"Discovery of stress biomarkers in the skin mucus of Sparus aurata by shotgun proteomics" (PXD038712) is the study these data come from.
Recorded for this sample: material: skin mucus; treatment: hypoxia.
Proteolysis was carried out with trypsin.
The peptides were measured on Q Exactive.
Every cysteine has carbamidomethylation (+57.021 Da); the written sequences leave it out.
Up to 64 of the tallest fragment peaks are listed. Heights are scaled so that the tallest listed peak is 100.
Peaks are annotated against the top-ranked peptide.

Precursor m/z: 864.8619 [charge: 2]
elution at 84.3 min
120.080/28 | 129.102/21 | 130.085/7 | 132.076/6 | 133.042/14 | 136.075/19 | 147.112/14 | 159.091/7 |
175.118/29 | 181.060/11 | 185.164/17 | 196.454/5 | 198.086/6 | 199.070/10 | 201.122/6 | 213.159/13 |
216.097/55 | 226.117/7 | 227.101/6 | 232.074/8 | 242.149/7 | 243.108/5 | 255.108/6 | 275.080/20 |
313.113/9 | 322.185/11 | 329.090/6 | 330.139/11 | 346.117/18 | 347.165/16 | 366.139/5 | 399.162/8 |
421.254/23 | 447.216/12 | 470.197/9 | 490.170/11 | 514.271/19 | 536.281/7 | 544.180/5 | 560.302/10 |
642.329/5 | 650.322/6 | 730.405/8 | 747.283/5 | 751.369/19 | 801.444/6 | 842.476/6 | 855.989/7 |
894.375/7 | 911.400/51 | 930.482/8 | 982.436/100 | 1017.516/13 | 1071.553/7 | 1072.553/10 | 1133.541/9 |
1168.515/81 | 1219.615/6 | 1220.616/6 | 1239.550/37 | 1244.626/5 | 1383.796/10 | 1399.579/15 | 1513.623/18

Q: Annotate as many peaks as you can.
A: 120.080 Imm-F, 133.042 Imm-C(cam), 159.091 Imm-W, 175.118 y1, 198.086 b2-H2O, 199.070 b2-NH3, 216.097 b2, 232.074 internal CA, 243.108 internal QN, 275.080 internal NC, 313.113 b3-NH3, 322.185 y2, 330.139 b3, 346.117 internal NCA, 421.254 y3, 490.170 b4, 536.281 y4, 544.180 b5-NH3, 650.322 y5, 747.283 b6, 751.369 y6, 894.375 y7-NH3, 911.400 y7, 982.436 y8, 1168.515 y9, 1239.550 y10, 1399.579 y11, 1513.623 y12

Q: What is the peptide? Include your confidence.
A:
- SQNCAWACTNDVFR [almost certain]

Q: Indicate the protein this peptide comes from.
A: NTF2-related export protein (LOC115578888, A0A671U1T9), residues 109 to 122.